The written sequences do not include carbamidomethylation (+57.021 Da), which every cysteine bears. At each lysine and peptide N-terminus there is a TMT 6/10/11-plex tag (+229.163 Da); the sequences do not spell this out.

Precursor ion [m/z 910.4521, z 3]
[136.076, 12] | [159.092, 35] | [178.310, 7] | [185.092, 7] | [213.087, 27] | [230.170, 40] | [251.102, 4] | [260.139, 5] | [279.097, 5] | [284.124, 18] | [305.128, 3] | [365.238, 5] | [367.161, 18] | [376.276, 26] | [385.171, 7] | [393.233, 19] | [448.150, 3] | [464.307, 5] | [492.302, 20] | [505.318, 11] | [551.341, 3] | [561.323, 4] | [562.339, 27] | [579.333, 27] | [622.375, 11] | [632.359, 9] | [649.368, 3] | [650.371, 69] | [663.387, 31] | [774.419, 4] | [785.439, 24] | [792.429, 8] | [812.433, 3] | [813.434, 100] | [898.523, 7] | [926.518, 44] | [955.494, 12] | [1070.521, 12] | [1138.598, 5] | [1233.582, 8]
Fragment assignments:
- 136.076: imm(Y)
- 159.092: imm(W)
- 185.092: internal PD-CO
- 213.087: internal PD
- 230.170: tag ion
- 251.102: internal YD-CO
- 279.097: internal YD
- 284.124: internal PDA
- 365.238: a1
- 376.276: y1
- 385.171: internal PDAT
- 393.233: b1
- 464.307: a2
- 492.302: b2
- 505.318: y2
- 551.341: a3
- 561.323: b3-H2O
- 562.339: y3
- 579.333: b3
- 622.375: a4
- 632.359: b4-H2O
- 650.371: b4
- 663.387: y4
- 774.419: y5-H2O
- 785.439: a5
- 792.429: y5
- 813.434: b5
- 898.523: a6
- 926.518: b6
- 955.494: y6
- 1070.521: y7
- 1138.598: b8
- 1233.582: y8
First choice: YVSAYIPDATWYDYETGEK
Probability: 0.99
Lower-ranked matches: nothing close
Mods: only the fixed ones; Chemical formula: C122[13C]8H183N23[15N]2O39; Calculated mass: 2728.3314 Da; Error: +1.1 ppm; Explained intensity: 94%; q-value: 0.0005; Protein match: Sucrase-isomaltase, intestinal (Sis, F8VQM5); Organism: Mus musculus; Precursor neutral mass: 2728.334 Da; Order taken from the database: P7-D8, A9-W11

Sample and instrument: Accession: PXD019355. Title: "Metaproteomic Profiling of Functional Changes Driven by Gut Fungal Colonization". Organism(s): Mus musculus. The sample: material: jejunal tissue. Proteins were subjected to digestion with trypsin. Spectra were recorded on Orbitrap Fusion Lumos using HCD fragmentation.